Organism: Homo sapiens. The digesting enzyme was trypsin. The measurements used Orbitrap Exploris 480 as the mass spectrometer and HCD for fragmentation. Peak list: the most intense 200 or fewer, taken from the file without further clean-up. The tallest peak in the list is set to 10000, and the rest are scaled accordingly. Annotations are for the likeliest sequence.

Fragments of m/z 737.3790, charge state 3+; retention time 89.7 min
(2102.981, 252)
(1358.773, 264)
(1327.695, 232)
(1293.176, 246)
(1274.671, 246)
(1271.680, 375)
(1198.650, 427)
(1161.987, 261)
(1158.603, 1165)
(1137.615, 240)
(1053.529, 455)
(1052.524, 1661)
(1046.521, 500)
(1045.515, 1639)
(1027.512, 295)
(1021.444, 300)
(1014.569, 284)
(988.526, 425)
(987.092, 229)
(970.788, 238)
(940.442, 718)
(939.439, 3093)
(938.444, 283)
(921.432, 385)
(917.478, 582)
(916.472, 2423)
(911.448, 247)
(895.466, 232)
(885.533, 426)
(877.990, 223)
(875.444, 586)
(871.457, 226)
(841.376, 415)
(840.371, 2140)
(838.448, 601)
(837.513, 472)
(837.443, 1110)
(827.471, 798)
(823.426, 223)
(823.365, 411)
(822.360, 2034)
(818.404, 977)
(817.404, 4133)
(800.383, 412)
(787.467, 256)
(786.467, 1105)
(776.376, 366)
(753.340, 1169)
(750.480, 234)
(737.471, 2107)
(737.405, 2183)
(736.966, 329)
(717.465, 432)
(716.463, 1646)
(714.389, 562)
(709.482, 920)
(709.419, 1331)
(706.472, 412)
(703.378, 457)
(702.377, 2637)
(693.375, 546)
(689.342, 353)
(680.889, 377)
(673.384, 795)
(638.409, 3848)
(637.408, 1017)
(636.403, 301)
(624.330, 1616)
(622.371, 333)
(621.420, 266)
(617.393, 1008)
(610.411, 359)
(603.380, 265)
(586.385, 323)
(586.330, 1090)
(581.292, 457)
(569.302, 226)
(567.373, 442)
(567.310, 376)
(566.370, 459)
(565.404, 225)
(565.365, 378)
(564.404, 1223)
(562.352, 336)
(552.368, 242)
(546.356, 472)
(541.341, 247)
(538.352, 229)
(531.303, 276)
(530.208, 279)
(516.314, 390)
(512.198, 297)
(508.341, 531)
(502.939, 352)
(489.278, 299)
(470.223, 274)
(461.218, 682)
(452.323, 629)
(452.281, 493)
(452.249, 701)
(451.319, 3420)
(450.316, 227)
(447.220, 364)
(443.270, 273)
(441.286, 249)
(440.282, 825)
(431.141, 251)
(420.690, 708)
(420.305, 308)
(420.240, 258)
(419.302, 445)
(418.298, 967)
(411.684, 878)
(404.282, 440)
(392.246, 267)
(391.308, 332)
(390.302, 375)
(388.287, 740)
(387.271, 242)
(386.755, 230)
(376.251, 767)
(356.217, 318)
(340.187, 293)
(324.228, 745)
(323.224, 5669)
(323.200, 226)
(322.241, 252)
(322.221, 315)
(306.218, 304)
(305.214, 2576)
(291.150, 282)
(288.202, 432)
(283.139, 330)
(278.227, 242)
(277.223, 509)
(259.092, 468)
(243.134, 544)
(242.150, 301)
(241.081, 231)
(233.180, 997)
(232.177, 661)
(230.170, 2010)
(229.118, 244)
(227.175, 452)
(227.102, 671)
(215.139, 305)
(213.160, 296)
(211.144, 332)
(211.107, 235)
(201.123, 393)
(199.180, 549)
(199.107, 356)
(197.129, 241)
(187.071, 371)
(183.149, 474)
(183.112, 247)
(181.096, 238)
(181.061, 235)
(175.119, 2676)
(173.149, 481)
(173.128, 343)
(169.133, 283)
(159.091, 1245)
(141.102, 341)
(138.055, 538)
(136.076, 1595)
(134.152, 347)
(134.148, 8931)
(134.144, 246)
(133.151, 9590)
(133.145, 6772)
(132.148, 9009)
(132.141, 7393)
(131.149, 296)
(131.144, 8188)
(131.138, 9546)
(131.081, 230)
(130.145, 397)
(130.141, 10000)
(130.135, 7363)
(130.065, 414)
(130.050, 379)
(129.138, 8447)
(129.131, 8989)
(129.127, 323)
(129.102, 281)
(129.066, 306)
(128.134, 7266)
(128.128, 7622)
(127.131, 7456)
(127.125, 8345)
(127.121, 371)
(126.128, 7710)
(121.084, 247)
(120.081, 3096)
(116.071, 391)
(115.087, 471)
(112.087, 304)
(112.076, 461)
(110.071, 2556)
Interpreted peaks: 175.119 = y1 +R | 288.202 = y2 +L | 387.271 = y3 +V | 516.314 = y4 +E | 702.377 = y6 +GE | 817.404 = y7 +D | 916.472 = y8 +V | 1045.515 = y9 +E | 1158.603 = y10 +L | 1271.680 = y11 +L | 452.249 = b1 +[TMTpro]-M[Oxidation] | 581.292 = b2 +E | 753.340 = b4 +GD | 840.371 = b5 +S | 939.439 = b6 +V | 1052.524 = b7 +L | 800.383 = y7-NH3 | 1027.512 = y9-H2O | 689.342 = b4-CH4SO | 776.376 = b5-CH4SO | 822.360 = b5-H2O | 875.444 = b6-CH4SO | 921.432 = b6-H2O | 988.526 = b7-CH4SO | 911.448 = a6 | 356.217 = internal LLE | 431.141 = internal DGEE | 112.087 = immonium R-NH3 | 305.214 = tag ion | 126.128 = tag reporter | 127.121 = tag reporter | 127.125 = tag reporter | 127.131 = tag reporter | 128.128 = tag reporter | 128.134 = tag reporter | 129.127 = tag reporter | 129.131 = tag reporter | 129.138 = tag reporter | 130.135 = tag reporter | 130.141 = tag reporter | 130.145 = tag reporter | 131.138 = tag reporter | 131.144 = tag reporter | 131.149 = tag reporter | 132.141 = tag reporter | 132.148 = tag reporter | 133.145 = tag reporter | 133.151 = tag reporter | 134.144 = tag reporter | 134.148 = tag reporter | 134.152 = tag reporter | 306.218 = tag ion iso1 | 703.378 = y6 iso1 | 818.404 = y7 iso1 | 823.365 = b5-H2O iso1 | 841.376 = b5 iso1 | 917.478 = y8 iso1 | 940.442 = b6 iso1 | 1046.521 = y9 iso1 | 1053.529 = b7 iso1
Peptide call: [TMTpro]-M[Oxidation]EGDSVLLEVDGEEVLR, probability 99%
Mods: a TMTpro tag on the N-terminus and oxidation on M1; Share of listed intensity explained: 67%; Cleavages seen: 14 of 16; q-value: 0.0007; Precursor neutral mass: 2209.115 Da